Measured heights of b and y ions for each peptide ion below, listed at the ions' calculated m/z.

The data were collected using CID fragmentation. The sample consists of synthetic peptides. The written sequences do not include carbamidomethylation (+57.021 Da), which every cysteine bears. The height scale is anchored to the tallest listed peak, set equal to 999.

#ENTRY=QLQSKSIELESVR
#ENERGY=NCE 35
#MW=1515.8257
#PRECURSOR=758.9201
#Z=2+
Ion m/z|RelativeIntensity|ion
361.219|182|y3
490.262|182|y4
603.346|363|y5
638.349|272|y11(2+)
694.891|91|y12(2+)
732.389|272|y6
845.473|272|y7
914.494|182|b8
932.505|999|y8
1060.600|182|y9
1147.632|363|y10
1275.690|182|y11

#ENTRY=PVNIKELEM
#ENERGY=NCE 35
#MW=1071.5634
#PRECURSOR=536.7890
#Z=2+
Ion m/z|RelativeIntensity|ion
197.128|230|b2
276.679|10|b5(2+)
279.101|80|y2
311.171|210|b3
341.200|10|b6(2+)
392.185|40|y3
397.742|60|b7(2+)
424.255|220|b4
438.728|30|y7(2+)
462.263|300|b8(2+)
488.263|10|y8(2+)
521.228|60|y4
552.350|60|b5
649.323|270|y5
681.393|150|b6
762.407|150|y6
794.477|270|b7
876.450|999|y7
923.520|460|b8
975.518|90|y8

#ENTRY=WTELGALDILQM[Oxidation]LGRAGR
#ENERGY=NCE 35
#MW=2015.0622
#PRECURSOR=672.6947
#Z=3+
Ion m/z|RelativeIntensity|ion
288.134|80|b2
417.177|50|b3
452.743|30|y8(2+)
509.285|60|y9(2+)
530.261|60|b4
565.827|130|y10(2+)
587.282|30|b5
623.340|130|y11(2+)
629.384|20|y6
658.320|50|b6
679.882|180|y12(2+)
715.401|130|y13(2+)
743.912|829|y14(2+)
800.454|400|y15(2+)
857.453|20|b15(2+)
864.975|999|y16(2+)
886.430|10|b8
915.499|270|y17(2+)
921.483|20|b17(2+)

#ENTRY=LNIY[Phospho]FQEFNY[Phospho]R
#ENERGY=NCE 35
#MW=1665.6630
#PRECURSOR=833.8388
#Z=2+
Ion m/z|RelativeIntensity|ion
341.218|80|b3
418.149|70|y2
532.192|320|y3
542.218|110|y7(2+)
584.248|460|b4
663.733|150|y8(2+)
679.260|569|y4
720.275|829|y9(2+)
731.316|300|b5
777.297|350|y10(2+)
808.303|649|y5
859.375|190|b6
936.361|140|y6
988.418|290|b7
1083.430|999|y7
1135.486|210|b8
1249.529|120|b9
1326.459|589|y8
1439.543|240|y9
1492.559|90|b10
1553.586|10|y10

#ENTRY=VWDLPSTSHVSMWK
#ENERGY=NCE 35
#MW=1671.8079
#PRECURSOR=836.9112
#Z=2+
Ion m/z|RelativeIntensity|ion
286.155|40|b2
333.192|20|y2
401.182|280|b3
464.233|10|y3
514.266|60|b4
551.265|70|y4
580.282|90|y10(2+)
636.824|120|y11(2+)
650.333|30|y5
694.337|90|y12(2+)
787.392|90|y6
874.424|50|y7
975.472|30|y8
1023.489|20|b9
1062.504|60|y9
1122.558|70|b10
1159.556|999|y10
1209.590|20|b11
1272.641|70|y11
1340.630|40|b12
1387.667|110|y12
1526.710|30|b13

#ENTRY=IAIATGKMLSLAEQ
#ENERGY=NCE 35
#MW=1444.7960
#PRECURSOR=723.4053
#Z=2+
Ion m/z|RelativeIntensity|ion
276.119|90|y2
298.213|20|b3
347.156|220|y3
369.250|50|b4
460.240|150|y4
470.297|50|b5
527.319|20|b6
547.272|559|y5
550.331|20|b11(2+)
574.803|10|y11(2+)
585.849|110|b12(2+)
631.345|50|y12(2+)
650.371|390|b13(2+)
655.414|60|b7
660.356|80|y6
666.863|20|y13(2+)
786.454|100|b8
791.397|70|y7
899.538|999|b9
919.492|50|y8
976.513|190|y9
986.570|290|b10
1077.561|120|y10
1099.654|559|b11
1148.598|100|y11
1170.692|440|b12
1261.682|20|y12
1299.734|579|b13

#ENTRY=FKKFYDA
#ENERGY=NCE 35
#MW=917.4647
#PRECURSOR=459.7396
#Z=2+
Ion m/z|RelativeIntensity|ion
205.082|100|y2
276.171|140|b2
357.702|40|b5(2+)
368.145|50|y3
386.205|110|y6(2+)
404.266|30|b3
415.216|999|b6(2+)
515.214|30|y4
551.334|70|b4
643.309|569|y5
714.397|140|b5
771.404|100|y6
829.424|40|b6

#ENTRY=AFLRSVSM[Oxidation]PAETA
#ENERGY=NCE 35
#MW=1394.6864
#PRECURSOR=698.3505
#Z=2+
Ion m/z|RelativeIntensity|ion
320.145|20|y3
381.219|10|b7(2+)
488.298|709|b4
503.263|10|b9(2+)
538.781|70|b10(2+)
589.298|50|y11(2+)
603.303|200|b11(2+)
635.271|90|y6
653.827|569|b12(2+)
662.832|10|y12(2+)
674.398|140|b6
722.303|60|y7
761.430|80|b7
908.466|999|b8
1064.504|10|y10
1076.556|100|b10
1205.598|150|b11

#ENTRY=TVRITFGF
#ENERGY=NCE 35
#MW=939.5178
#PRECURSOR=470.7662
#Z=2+
Ion m/z|RelativeIntensity|ion
166.086|739|y1
201.123|170|b2
223.108|390|y2
286.182|10|b5(2+)
357.224|340|b3
359.716|20|b6(2+)
370.176|450|y3
370.708|90|y6(2+)
388.227|440|b7(2+)
420.242|30|y7(2+)
571.356|519|b5
584.308|140|y5
718.425|699|b6
740.409|639|y6
775.446|999|b7

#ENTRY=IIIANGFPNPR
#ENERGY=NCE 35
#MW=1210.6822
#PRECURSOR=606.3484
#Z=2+
Ion m/z|RelativeIntensity|ion
227.175|210|b2
272.172|130|y2
340.259|160|b3
386.215|60|y3
401.204|20|y7(2+)
411.297|130|b4
483.267|999|y4
493.264|529|y9(2+)
525.340|180|b5
549.806|60|y10(2+)
582.361|100|b6
630.336|190|y5
687.357|370|y6
729.429|290|b7
801.400|450|y7
826.482|20|b8
872.437|450|y8
940.525|120|b9
985.521|480|y9
1037.578|20|b10

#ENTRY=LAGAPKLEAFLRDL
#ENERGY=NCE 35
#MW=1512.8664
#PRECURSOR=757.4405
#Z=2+
Ion m/z|RelativeIntensity|ion
242.150|80|b3
313.187|70|b4
403.230|70|y3
410.240|20|b5
426.253|20|b9(2+)
432.235|20|y7(2+)
516.314|70|y4
538.335|50|b6
552.824|60|y9(2+)
556.329|70|b11(2+)
601.351|999|y10(2+)
634.380|370|b12(2+)
636.869|130|y11(2+)
651.419|200|b7
663.382|270|y5
665.380|450|y12(2+)
691.893|559|b13(2+)
700.898|460|y13(2+)
734.420|849|y6
780.461|110|b8
851.499|80|b9
863.462|460|y7
976.546|410|y8
998.567|70|b10
1104.641|90|y9
1111.651|50|b11
1201.694|819|y10
1272.731|20|y11
1329.753|50|y12

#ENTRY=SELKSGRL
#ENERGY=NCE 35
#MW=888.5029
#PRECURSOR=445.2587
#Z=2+
Ion m/z|RelativeIntensity|ion
217.082|300|b2
280.679|120|y5(2+)
301.661|10|b6(2+)
330.166|70|b3
337.221|999|y6(2+)
345.224|110|y3
379.711|120|b7(2+)
401.743|30|y7(2+)
432.257|879|y4
458.261|10|b4
545.293|40|b5
560.352|450|y5
673.436|270|y6

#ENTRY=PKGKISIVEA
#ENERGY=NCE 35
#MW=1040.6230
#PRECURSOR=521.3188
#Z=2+
Ion m/z|RelativeIntensity|ion
219.098|60|y2
226.155|120|b2
318.166|80|y3
362.739|20|b7(2+)
411.271|60|b4
412.274|180|b8(2+)
431.250|30|y4
472.792|80|y9(2+)
476.795|999|b9(2+)
524.355|10|b5
611.388|40|b6
631.366|10|y6
724.472|160|b7
816.483|320|y8
823.540|390|b8
944.578|20|y9